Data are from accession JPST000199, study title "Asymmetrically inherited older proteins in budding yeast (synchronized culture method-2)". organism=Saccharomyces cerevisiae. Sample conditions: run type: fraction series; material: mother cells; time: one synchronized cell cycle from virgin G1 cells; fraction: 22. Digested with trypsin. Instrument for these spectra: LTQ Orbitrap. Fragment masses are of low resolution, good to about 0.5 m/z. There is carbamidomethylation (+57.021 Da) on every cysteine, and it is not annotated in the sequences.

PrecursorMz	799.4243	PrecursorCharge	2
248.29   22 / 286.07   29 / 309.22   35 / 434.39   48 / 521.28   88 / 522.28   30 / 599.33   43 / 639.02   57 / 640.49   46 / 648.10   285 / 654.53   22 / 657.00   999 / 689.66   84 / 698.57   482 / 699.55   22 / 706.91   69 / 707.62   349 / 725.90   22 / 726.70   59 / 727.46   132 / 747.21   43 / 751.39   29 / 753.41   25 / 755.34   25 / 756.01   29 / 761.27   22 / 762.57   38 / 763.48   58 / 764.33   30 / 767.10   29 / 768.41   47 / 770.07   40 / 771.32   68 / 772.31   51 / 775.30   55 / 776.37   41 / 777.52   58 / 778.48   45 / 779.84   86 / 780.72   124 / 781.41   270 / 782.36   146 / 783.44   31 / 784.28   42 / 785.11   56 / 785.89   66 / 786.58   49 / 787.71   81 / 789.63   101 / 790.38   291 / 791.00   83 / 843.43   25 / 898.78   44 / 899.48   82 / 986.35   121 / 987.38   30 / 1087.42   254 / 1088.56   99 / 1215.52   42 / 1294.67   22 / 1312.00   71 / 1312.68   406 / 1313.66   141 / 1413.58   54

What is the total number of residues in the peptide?
Its length is 16 residues.

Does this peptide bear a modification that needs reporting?
Reportable modification: yes; a heavy SILAC label on K16.

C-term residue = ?
K (lysine).

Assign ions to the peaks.
640.49  y6
727.46  y7
899.48  y9
986.35  y10
1087.42  y11
1215.52  y12
1312.68  y13
657.00  y13^2
1413.58  y14
707.62  y14^2
756.01  y15^2
286.07  b3
781.41  y8-NH3
1294.67  y13-H2O
648.10  y13-H2O^2
698.57  y14-H2O^2
843.43  a9
790.38  p-H2O^2
987.38  y10 iso1
1088.56  y11 iso1
1313.66  y13 iso1

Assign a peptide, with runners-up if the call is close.
  SPTPQTSTASLSSVTK(+6.02): 99%

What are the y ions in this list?
y6, y7, y9, y10, y11, y12, y13, y14 and y15.

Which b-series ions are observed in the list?
b3.